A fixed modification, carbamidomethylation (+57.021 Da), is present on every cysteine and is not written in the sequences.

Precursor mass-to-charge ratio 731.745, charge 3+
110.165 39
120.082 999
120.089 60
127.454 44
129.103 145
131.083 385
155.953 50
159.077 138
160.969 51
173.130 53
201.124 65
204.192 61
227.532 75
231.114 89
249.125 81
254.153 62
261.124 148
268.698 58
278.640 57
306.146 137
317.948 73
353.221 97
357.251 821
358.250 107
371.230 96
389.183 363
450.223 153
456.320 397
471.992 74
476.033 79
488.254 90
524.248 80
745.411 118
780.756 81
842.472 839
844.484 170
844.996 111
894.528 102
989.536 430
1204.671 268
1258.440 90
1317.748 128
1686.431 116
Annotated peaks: imm(F) (120.082), y(8) (842.472), y(3) (357.251), y(9) (989.536), y(4) (456.320), a(2) (131.083), b(4)-H2O (389.183), y(16) 2+ (844.484), y(1)-H2O (129.103), b(2) (159.077), b(3) (306.146), y(12) (1317.748), y(7) (745.411), internal-TVGL (371.230), b(5)-H2O (488.254), internal-FT-H2O (231.114), internal-FT (249.125), internal-TV (201.124), internal-TV-CO (173.130)
Potential peptides:
1. SAFTVGLTVLSKFPSSDVPIK - 90%
Chemical formula: C102H165N23O30 | Monoisotopic mass: 2192.2093 Da | Matched intensity: 72% | Protein match: Complement C1q and tumor necrosis factor-related protein 9B (C1QTNF9B, B2RNN3) | Position in protein: 202-222

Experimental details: Derived from Homo sapiens. enzyme=trypsin. Ion dissociation was performed by HCD.